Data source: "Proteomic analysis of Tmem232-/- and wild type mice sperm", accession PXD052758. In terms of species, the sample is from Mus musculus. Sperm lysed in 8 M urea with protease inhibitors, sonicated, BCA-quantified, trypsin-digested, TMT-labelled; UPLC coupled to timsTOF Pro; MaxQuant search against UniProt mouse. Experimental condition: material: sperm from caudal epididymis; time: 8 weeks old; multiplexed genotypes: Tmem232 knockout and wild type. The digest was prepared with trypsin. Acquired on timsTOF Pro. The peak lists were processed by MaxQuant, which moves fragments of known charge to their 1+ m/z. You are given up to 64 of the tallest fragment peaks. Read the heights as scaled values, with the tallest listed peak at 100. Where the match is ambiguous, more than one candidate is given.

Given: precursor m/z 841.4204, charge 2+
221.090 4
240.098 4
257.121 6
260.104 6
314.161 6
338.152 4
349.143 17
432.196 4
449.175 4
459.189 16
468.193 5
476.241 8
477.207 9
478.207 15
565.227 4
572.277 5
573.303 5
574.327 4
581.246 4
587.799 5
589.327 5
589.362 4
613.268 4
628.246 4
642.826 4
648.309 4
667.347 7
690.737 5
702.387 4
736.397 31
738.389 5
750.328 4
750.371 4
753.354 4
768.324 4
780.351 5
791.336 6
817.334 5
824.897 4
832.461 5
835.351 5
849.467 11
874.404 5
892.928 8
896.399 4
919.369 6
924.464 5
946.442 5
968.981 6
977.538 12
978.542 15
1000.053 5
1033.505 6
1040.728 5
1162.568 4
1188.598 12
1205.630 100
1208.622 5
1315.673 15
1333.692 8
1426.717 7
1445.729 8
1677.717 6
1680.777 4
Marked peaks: y4 (476.241) | y5 (589.327) | y6 (736.397) | y8 (977.538) | y10 (1205.630) | y11 (1333.692) | y11^2 (667.347) | b2 (221.090) | b4 (477.207) | b8 (946.442) | y7-17 (832.461) | y11-18 (1315.673) | internal QQ (257.121) | internal MQ (260.104)
Peptide call: GYQQPMQLFIEATR (0.99)
Formula: C75H116N20O22S; Theoretical neutral mass: 1680.8294 Da; Bonds covered: 7 of 13; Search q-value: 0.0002